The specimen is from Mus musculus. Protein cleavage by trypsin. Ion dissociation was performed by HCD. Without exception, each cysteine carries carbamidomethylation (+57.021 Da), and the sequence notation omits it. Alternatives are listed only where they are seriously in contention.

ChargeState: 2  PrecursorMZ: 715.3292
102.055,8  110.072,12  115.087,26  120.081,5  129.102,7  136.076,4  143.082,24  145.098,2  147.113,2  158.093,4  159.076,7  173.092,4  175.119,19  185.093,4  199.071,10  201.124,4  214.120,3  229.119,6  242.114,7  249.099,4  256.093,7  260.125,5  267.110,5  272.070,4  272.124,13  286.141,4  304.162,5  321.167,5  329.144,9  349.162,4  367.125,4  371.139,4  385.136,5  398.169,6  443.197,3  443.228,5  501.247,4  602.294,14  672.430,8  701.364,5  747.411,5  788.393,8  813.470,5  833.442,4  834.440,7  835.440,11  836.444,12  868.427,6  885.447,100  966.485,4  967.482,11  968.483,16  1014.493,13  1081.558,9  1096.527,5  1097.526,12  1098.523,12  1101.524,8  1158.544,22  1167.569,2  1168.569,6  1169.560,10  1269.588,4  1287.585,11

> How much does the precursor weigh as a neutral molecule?
Evaluating 2 × (m/z − 1.00728) gives 1428.644 Da.

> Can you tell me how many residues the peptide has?
12 residues.

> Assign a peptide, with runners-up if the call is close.
1. [Carbamyl]-VEGSEPSVTYYR [very likely]

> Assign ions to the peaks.
175.12,y1 +R
501.25,y3 +YY
602.29,y4 +T
701.36,y5 +V
788.39,y6 +S
885.45,y7 +P
443.23,y7++
1014.49,y8 +E
1101.52,y9 +S
1158.54,y10 +G
1287.59,y11 +E
143.08,b1 +[Carbamyl]-V
272.12,b2 +E
329.14,b3 +G
158.09,y1-NH3
868.43,y7-NH3
398.17,b4-H2O
115.09,a1
185.09,internal PS
201.12,internal VT
102.06,immonium E
136.08,immonium Y

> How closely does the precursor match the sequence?
Error in ppm: -5.8 (calculated m/z 715.3333).

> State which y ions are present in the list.
y1, y3, y4, y5, y6, y7, y8, y9, y10 and y11.

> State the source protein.
Cytochrome b5 type B (Cyb5b, Q9CQX2), residues 13 to 24.